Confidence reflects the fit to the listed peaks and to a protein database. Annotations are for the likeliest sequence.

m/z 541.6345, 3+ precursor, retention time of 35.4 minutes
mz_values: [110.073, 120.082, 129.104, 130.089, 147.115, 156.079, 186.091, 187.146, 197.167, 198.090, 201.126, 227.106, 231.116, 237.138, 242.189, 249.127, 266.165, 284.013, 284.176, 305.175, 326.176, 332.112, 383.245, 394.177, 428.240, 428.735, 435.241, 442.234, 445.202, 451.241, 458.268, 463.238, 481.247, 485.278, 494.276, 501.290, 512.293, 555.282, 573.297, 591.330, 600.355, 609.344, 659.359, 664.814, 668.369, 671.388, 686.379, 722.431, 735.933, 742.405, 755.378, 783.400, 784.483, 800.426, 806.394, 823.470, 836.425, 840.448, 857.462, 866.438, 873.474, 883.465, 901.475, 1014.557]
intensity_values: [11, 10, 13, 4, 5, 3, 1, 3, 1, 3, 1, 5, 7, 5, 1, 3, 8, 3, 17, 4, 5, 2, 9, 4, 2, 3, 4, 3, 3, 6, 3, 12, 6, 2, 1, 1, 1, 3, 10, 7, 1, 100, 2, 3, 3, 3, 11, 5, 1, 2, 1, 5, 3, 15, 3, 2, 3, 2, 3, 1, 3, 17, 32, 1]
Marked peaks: 147.115 is y_1 +K, 284.176 is y_2 +H, 383.245 is y_3 +V, 512.293 is y_4 +E, 609.344 is y_5 +P, 305.175 is y_5(2+), 722.431 is y_6 +I, 823.470 is y_7 +T, 242.189 is b_2 +KL, 458.268 is b_4 +SE, 573.297 is b_5 +D, 686.379 is b_6 +L, 800.426 is b_7 +N, 901.475 is b_8 +T, 451.241 is b_8(2+), 1014.557 is b_9 +I, 129.104 is y_1-H2O, 130.089 is y_1-NH3, 266.165 is y_2-H2O, 494.276 is y_4-H2O, 591.330 is y_5-H2O, 555.282 is b_5-H2O, 668.369 is b_6-H2O, 783.400 is b_7-NH3, 883.465 is b_8-H2O, 442.234 is b_8-H2O(2+), 873.474 is a_8, 201.126 is internal LS, 227.106 is internal PE, 237.138 is internal VH, 326.176 is internal PEV, 332.112 is internal SED, 445.202 is internal LSED, 463.238 is internal PEVH, 110.073 is H immonium
Match: KLSEDLNTIPEVHK
Posterior probability: 0.99
PTMs: none; Monoisotopic mass: 1621.8675 Da; Backbone bonds with an ion: 11 of 13; Source protein: Antizyme inhibitor 1 (AZIN1, O14977); Protein's organism: Homo sapiens; Residues whose order the peaks leave open: K1-L2, S3-E4

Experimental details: Source organism: Homo sapiens. Fragmentation was carried out by HCD.